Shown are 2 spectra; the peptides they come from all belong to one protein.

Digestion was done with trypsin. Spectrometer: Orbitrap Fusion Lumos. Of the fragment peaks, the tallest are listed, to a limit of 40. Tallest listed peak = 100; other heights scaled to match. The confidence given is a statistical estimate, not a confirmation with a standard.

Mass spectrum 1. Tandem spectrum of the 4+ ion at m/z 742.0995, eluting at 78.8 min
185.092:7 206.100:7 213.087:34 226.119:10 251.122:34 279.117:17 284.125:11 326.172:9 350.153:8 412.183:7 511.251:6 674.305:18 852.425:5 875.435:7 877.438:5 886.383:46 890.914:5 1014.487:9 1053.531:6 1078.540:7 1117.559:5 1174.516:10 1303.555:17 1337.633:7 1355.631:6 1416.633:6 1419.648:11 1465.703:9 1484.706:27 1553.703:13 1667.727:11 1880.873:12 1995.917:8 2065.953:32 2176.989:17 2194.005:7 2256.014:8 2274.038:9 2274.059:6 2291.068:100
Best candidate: MFAPDIPQADVINHLEC[Carbamidomethyl]KPDTTHC[Carbamidomethyl]R [99%]
Matched peaks: 674.305 is y(5), 886.383 is y(7), 1014.487 is y(8), 1174.516 is y(9), 1303.555 is y(10), 1416.633 is y(11), 1553.703 is y(12), 1667.727 is y(13), 890.914 is y(14)^2, 2065.953 is y(17), 2194.005 is y(18), 2291.068 is y(19), 279.117 is b(2), 350.153 is b(3), 2176.989 is y(18)-17, 2274.038 is y(19)-17, 2274.059 is b(20)-18, 251.122 is a(2), 185.092 is internal PD-28, 213.087 is internal PD, 226.119 is internal PQ, 284.125 is internal APD, 326.172 is internal PDI, 412.183 is internal PQAD, 511.251 is internal PQADV

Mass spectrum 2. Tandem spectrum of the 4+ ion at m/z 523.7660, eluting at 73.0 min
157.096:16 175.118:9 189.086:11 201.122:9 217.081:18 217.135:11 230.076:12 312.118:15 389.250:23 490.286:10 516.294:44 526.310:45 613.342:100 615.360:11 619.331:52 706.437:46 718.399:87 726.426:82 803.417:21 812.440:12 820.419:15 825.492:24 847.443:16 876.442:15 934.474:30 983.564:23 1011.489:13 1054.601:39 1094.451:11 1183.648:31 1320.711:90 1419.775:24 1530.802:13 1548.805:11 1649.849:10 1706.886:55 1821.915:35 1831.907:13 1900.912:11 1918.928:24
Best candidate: GVNDGTEVHEASAVLSHITR [99%]
Matched peaks: 175.118 is y(1), 389.250 is y(3), 526.310 is y(4), 613.342 is y(5), 726.426 is y(6), 825.492 is y(7), 983.564 is y(9), 1054.601 is y(10), 1183.648 is y(11), 1320.711 is y(12), 1419.775 is y(13), 1548.805 is y(14), 1649.849 is y(15), 1706.886 is y(16), 1821.915 is y(17), 157.096 is b(2), 1530.802 is y(14)-18, 1918.928 is y(18)-17, 1900.912 is b(19)-17, 201.122 is internal LS, 230.076 is internal ND

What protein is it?
Uncharacterized protein (g.25157, A0A1B6EMT4, Cuerna arida).

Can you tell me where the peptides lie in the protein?
GVNDGTEVHEASAVLSHITR (39-58), MFAPDIPQADVINHLECKPDTTHCR (65-89).

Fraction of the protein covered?
They cover 40% of the protein, 45 of its 113 residues.